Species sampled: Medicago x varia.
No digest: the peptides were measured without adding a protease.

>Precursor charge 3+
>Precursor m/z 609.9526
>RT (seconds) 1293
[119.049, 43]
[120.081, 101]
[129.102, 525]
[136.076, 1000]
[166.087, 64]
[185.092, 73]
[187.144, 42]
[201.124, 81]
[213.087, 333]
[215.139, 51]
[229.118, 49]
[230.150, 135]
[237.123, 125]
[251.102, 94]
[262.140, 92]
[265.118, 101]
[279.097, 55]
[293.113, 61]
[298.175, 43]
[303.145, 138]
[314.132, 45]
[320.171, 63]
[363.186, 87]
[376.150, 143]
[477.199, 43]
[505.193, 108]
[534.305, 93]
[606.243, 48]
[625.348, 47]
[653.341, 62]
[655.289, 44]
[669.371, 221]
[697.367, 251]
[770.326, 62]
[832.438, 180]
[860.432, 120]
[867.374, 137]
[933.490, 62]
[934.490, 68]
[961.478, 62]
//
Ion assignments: y2 +KD (262.140); y3 +T (363.186); y5 +YE (655.289); y6 +D (770.326); y7 +P (867.374); b2 +YR (320.171); b4 +LT (534.305); b5 +Y (697.367); b6 +Y (860.432); b7 +T (961.478); b2-NH3 (303.145); a5 (669.371); a6 (832.438); a7 (933.490); int(PD-CO) (185.092); int(LT-CO) (187.144); int(PD) (213.087); int(LT) (215.139); int(TK) (230.150); int(TY-CO) (237.123); int(DY-CO) (251.102); int(TY) (265.118); int(DY) (279.097); int(YE) (293.113); int(TPD) (314.132); int(PDY) (376.150); int(YTPD) (477.199); int(PDYE) (505.193); int(PDYET) (606.243); Y immonium (136.076); a7 13C (934.490)
Candidates, best first:
1) YRLTYYTPDYETKD [0.99]
Modifications: none; Precursor mass error: -0.2 ppm; Matched intensity: 80%; Measured neutral mass: 1826.836 Da; Order taken from the database: Y1-R2, L3-T4, Y10-E11, K13-D14